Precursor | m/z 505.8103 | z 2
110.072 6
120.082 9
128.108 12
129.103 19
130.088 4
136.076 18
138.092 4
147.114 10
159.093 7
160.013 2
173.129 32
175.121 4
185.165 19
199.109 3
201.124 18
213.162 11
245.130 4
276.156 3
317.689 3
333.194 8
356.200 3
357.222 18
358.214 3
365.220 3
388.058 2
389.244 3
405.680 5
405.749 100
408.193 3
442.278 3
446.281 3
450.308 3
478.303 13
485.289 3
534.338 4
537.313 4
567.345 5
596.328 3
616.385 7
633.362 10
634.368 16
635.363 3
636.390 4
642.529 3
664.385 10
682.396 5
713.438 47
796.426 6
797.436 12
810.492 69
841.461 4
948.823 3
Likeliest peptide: VTPPGLLWK
Estimated probability: 0.99
Other contenders: none close
PTMs: none; Molecular formula: C50H79N11O11; Monoisotopic mass: 1009.5961 Da; Error: +9.9 ppm; Backbone bonds with an ion: 6 of 8; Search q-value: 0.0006; Protein match: Peptidase S11 D-alanyl-D-alanine carboxypeptidase 1 (DEACI_0303, A0A8S0X190); Species: Acididesulfobacillus acetoxydans; Precursor neutral mass: 1009.606 Da; Order not fixed by the main ion series: V1-T2, G5-L6
What each peak is:
110.072 6 ?
120.082 9 ?
128.108 12 ?
129.103 19 y1-H2O
130.088 4 y1-NH3
136.076 18 ?
138.092 4 ?
147.114 10 y1
159.093 7 imm(W)
160.013 2 ?
173.129 32 a2
175.121 4 ?
185.165 19 ?
199.109 3 internal-TP
201.124 18 b2
213.162 11 ?
245.130 4 ?
276.156 3 ?
317.689 3 ?
333.194 8 y2
356.200 3 ?
357.222 18 y6++
358.214 3 ?
365.220 3 internal-PPGL
388.058 2 ?
389.244 3 ?
405.680 5 ?
405.749 100 y7++
408.193 3 ?
442.278 3 ?
446.281 3 y3
450.308 3 ?
478.303 13 internal-PPGLL
485.289 3 ?
534.338 4 ?
537.313 4 ?
567.345 5 ?
596.328 3 ?
616.385 7 y5
633.362 10 ?
634.368 16 ?
635.363 3 ?
636.390 4 ?
642.529 3 ?
664.385 10 internal-PPGLLW
682.396 5 ?
713.438 47 y6
796.426 6 ?
797.436 12 ?
810.492 69 y7
841.461 4 ?
948.823 3 ?

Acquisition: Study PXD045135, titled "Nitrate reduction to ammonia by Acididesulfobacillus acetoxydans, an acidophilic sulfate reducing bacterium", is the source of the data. The sample material stems from Acididesulfobacillus acetoxydans. The sample: strain: DSM 29876; material: cells; medium: anoxic basal medium with glycerol and yeast extract; time: mid-exponential phase; treatment: sulfate as electron acceptor (20 mM sulfate). Digest: trypsin. Instrument: Orbitrap Exploris 480, HCD.